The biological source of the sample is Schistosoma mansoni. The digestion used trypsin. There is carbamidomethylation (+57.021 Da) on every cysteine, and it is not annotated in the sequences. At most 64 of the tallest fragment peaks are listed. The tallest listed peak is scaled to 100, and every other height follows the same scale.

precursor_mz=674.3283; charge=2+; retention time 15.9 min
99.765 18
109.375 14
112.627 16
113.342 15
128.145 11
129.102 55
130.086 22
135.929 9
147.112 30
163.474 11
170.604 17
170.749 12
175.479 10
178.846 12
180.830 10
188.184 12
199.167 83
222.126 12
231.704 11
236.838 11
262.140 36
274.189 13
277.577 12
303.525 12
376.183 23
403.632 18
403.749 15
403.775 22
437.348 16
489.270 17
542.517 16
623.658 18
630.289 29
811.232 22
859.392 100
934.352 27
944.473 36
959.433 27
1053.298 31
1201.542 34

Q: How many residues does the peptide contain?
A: Length: 11 residues.

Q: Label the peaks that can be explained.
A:
147.112 → y1
262.140 → y2
376.183 → y3
489.270 → y4
630.289 → b5
859.392 → b7
1201.542 → b10
129.102 → y1-H2O
130.086 → y1-NH3
959.433 → y8-NH3

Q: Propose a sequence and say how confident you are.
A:
* TNREEQTINDK [99%]

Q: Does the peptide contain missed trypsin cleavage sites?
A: 1 missed: after R3.

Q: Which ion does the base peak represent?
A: That's b7 at m/z 859.392, in other words the first 7 residues (TNREEQT), charge 1+.

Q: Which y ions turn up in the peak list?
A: y1, y2, y3 and y4.

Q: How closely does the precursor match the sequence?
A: Theory gives m/z 674.3286; the error is then -0.4 ppm.